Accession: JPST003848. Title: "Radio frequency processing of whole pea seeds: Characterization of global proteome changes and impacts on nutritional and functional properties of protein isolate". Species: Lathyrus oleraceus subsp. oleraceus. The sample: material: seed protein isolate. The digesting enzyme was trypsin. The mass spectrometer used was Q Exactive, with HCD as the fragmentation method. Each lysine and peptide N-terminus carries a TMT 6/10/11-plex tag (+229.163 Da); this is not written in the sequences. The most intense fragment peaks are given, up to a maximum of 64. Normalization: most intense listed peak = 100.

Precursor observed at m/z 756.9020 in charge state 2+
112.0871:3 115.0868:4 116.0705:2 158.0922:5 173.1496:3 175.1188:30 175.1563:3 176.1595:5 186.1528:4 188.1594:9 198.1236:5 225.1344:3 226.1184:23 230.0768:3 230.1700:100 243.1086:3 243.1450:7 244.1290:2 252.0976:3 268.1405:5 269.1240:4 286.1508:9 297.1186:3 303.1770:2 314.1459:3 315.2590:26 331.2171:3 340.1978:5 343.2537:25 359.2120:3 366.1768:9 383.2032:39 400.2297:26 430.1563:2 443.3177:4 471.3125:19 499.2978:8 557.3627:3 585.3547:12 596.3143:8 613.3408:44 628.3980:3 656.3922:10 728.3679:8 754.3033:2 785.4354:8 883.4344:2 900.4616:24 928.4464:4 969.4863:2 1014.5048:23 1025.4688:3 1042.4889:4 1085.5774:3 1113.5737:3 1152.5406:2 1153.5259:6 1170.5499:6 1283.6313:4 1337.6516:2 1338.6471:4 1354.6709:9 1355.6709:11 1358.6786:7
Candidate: IQNAEDNVPQR (99%)
Calculated mass: 1511.7895 Da | Intensity explained: 81% | Protein's organism: Pisum sativum | Neutral mass: 1511.789 Da
Explained peaks: 112.0871 (imm R-NH3), 158.0922 (y1-NH3), 175.1188 (y1), 198.1236 (internal PQ-CO), 226.1184 (internal PQ), 230.0768 (internal DN), 230.1700 (whole tag), 243.1086 (internal QN), 286.1508 (y2-NH3), 303.1770 (y2), 314.1459 (internal QNA), 315.2590 (a1), 343.2537 (b1), 383.2032 (y3-NH3), 400.2297 (y3), 430.1563 (internal NAED), 443.3177 (a2), 471.3125 (b2), 499.2978 (y4), 557.3627 (a3), 585.3547 (b3), 596.3143 (y5-NH3), 613.3408 (y5), 628.3980 (a4), 656.3922 (b4), 728.3679 (y6), 785.4354 (b5), 883.4344 (b6-NH3), 900.4616 (b6), 928.4464 (y8), 1014.5048 (b7), 1025.4688 (y9-NH3), 1042.4889 (y9), 1085.5774 (a8), 1113.5737 (b8), 1152.5406 (y10-H2O), 1153.5259 (y10-NH3), 1170.5499 (y10)